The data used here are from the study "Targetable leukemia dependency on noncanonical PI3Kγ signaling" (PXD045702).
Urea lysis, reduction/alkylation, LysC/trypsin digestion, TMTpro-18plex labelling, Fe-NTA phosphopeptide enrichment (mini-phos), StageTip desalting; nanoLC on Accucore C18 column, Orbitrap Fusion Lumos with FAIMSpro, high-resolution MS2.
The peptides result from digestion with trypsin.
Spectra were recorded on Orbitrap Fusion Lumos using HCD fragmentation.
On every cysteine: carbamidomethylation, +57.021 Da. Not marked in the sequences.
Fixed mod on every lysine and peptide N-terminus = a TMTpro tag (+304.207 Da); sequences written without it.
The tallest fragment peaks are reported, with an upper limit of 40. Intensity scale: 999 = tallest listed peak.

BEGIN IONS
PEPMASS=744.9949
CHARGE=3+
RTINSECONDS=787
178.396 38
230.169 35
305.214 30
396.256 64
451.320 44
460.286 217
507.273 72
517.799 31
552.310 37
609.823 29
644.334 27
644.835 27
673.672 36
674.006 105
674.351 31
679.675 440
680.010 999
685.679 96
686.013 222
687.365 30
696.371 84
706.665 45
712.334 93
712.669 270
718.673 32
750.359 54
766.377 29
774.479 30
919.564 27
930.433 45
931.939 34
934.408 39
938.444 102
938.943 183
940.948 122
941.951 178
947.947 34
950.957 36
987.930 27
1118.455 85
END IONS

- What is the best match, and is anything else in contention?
  SDQDS(ph)DS(ph)DQPSRK (near certain, 99%)

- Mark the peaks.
  451.320 (y1) | 396.256 (y4^2+) | 919.564 (y5) | 460.286 (y5^2+) | 517.799 (y6^2+) | 507.273 (b2) | 750.359 (b4) | 774.479 (y4-NH3) | 552.310 (y7-H3PO4^2+) | 609.823 (y8-H3PO4^2+) | 934.408 (b6-H3PO4) | 712.334 (p-H3PO4^3+) | 305.214 (intact tag)

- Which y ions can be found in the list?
  y1, y4, y5 and y6.